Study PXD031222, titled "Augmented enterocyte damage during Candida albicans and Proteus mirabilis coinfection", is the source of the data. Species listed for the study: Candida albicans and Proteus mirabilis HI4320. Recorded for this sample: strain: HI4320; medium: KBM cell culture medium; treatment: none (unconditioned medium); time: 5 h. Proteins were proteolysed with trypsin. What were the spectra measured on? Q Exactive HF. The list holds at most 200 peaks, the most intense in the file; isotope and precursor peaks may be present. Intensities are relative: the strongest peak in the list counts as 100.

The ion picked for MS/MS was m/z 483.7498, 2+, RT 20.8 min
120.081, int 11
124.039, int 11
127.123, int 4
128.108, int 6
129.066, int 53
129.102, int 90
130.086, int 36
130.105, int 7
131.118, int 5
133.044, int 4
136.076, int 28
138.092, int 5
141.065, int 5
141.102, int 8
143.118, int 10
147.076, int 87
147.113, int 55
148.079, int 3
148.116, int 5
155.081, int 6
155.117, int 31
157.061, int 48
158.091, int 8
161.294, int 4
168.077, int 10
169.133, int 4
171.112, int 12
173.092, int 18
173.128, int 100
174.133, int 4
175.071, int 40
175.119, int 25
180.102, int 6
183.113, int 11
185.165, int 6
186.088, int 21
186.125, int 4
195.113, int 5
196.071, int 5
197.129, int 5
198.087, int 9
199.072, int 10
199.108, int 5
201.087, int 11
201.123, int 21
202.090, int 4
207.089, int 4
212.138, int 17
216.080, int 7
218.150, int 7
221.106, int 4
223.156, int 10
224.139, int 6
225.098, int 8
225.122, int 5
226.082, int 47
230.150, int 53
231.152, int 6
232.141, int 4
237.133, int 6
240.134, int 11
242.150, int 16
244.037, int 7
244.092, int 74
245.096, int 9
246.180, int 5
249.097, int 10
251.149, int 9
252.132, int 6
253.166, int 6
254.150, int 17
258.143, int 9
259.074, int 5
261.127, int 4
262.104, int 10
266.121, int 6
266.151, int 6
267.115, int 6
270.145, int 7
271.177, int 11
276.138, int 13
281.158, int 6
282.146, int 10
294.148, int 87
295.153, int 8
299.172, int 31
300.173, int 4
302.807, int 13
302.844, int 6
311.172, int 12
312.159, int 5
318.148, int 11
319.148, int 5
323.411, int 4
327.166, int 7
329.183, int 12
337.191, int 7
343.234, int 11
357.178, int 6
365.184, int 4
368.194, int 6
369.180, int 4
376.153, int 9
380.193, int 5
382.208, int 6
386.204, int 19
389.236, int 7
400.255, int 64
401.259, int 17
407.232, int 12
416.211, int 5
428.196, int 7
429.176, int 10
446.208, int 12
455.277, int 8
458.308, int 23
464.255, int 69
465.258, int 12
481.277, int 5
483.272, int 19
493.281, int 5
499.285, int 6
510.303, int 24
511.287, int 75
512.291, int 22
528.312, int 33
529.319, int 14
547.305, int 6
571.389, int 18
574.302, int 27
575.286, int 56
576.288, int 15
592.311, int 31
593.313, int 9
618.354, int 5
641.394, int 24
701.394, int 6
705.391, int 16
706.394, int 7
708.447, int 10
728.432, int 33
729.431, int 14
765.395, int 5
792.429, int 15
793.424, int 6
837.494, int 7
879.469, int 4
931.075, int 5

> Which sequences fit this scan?
SSSIQGIM(ox)K, high, 99%

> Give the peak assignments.
y1-H2O 129.102
y2 294.148
a2 147.076
b3-H2O 244.092
y4 464.255
y4-CH4SO 400.255
y5-NH3 575.286
y1 147.113
y2-CH4SO 230.150
b2-H2O 157.061
b2 175.071
y1-NH3 130.086
y7-CH4SO 728.432
y5-CH4SO 528.312
y5 592.311
IQG internal 299.172
y6-CH4SO 641.394
SIQG internal 386.204
y4-CH4SO+i 401.259
y6 705.391
y7 792.429
y5-NH3+i 576.288
y7-CH4SO+i 729.431
y5-CH4SO+i 529.319
y2-H2O 276.138
SIQ internal 329.183
QGIM(ox) internal 446.208
y3 407.232
y4+i 465.258
SIQ-H2O internal 311.172
y3-CH4SO 343.234
GIM(ox) internal 318.148
b3 262.104
y5+i 593.313
b3-H2O+i 245.096
y2+i 295.153
y6+i 706.394
y1-H2O+i 130.105
y2-CH4SO+i 231.152
b4-H2O 357.178
y1+i 148.116
SSIQ internal 416.211
IQG internal+i 300.173
a2+i 148.079

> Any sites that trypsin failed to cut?
It has none.